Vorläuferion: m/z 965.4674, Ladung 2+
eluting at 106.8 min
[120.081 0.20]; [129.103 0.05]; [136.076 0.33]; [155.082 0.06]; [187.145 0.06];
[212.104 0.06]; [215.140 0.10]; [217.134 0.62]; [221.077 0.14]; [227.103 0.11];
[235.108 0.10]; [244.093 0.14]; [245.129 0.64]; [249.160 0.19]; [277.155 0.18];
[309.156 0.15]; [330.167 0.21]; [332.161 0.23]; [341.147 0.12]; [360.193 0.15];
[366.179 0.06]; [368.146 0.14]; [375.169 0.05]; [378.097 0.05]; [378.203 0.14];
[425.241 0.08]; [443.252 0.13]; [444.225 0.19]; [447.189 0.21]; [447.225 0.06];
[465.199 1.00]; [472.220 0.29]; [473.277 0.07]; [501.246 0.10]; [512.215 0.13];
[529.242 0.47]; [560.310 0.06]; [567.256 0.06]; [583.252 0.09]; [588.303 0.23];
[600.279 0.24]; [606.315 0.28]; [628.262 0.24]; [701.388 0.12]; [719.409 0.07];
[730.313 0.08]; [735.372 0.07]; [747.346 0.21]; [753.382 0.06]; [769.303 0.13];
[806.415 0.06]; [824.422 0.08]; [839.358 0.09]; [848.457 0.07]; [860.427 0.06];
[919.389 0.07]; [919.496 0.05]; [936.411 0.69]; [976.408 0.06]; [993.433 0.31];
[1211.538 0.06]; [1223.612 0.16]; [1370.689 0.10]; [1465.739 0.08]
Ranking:
1) YLTLDIFAGPPNYPFSD (0.99)
Elemental formula: C93H128N18O27
Calculated monoisotopic mass: 1928.9196 Da
Precursor mass error: +0.3 ppm
Share of listed intensity explained: 73%
Cleavages seen: 11 of 16
Measured neutral mass: 1928.920 Da
Annotation: 120.081 -> immonium F, 136.076 -> immonium Y, 155.082 -> internal GP, 187.145 -> internal LT-CO, 212.104 -> internal PN, 215.140 -> internal LT, 217.134 -> internal PF-CO, 221.077 -> y2+, 235.108 -> internal FS, 245.129 -> internal PF, 249.160 -> a2+, 277.155 -> b2+, 309.156 -> internal PPN, 330.167 -> internal TLD, 332.161 -> internal PFS, 360.193 -> b3-H2O+, 366.179 -> internal GPPN, 368.146 -> y3+, 375.169 -> internal PNY, 378.203 -> b3+, 443.252 -> internal LTLD, 447.189 -> y4-H2O+, 447.225 -> internal DIFA, 465.199 -> y4+, 472.220 -> internal PPNY, 473.277 -> b4-H2O+, 588.303 -> b5-H2O+, 606.315 -> b5+, 628.262 -> y5+, 701.388 -> b6-H2O+, 839.358 -> y7+, 848.457 -> b7-H2O+, 919.389 -> y8-NH3+, 919.496 -> b8-H2O+, 936.411 -> y8+, 976.408 -> y9-NH3+, 993.433 -> y9+, 1211.538 -> y11+, 1465.739 -> b13+

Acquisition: Material from Homo sapiens was analysed. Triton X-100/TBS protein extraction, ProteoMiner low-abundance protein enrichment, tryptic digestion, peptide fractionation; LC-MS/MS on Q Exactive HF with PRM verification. Experimental condition: material: bladder tissue; method: LC-MS/MS, Q Exactive HF. Acquired with HCD fragmentation.